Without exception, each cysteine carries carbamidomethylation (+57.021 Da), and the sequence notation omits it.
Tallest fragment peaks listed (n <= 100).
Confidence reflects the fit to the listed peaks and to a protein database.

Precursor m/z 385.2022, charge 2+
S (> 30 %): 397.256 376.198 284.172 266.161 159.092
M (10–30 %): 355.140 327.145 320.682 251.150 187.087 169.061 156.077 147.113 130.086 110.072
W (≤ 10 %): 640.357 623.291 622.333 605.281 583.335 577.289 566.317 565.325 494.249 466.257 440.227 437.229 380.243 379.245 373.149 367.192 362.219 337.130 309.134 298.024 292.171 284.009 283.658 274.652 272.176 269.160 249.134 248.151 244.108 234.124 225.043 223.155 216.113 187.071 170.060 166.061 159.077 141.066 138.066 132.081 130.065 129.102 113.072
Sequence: EGWLHK
Probability: 0.98
Modified residues: none | Molecular formula: C36H52N10O9 | Theoretical neutral mass: 768.3919 Da | Mass error: -2.6 ppm | Bond coverage: 5 of 5 | Order taken from the database: none
Annotation: 147.113 [y1], 284.172 [y2], 397.256 [y3], 583.335 [y4], 292.171 [y4^2+], 640.357 [y5], 320.682 [y5^2+], 187.071 [b2], 373.149 [b3], 623.291 [b5], 129.102 [y1-H2O], 130.086 [y1-NH3], 266.161 [y2-H2O], 379.245 [y3-H2O], 565.325 [y4-H2O], 283.658 [y4-NH3^2+], 169.061 [b2-H2O], 355.140 [b3-H2O], 605.281 [b5-H2O], 159.077 [a2], 376.198 [parent-H2O^2+], 216.113 [internal GW-CO], 223.155 [internal LH-CO], 244.108 [internal GW], 251.150 [internal LH], 437.229 [internal WLH], 494.249 [internal GWLH], 110.072 [imm. H], 159.092 [imm. W]

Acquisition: This one is from Homo sapiens. For digestion, trypsin was used. Frag. method: HCD.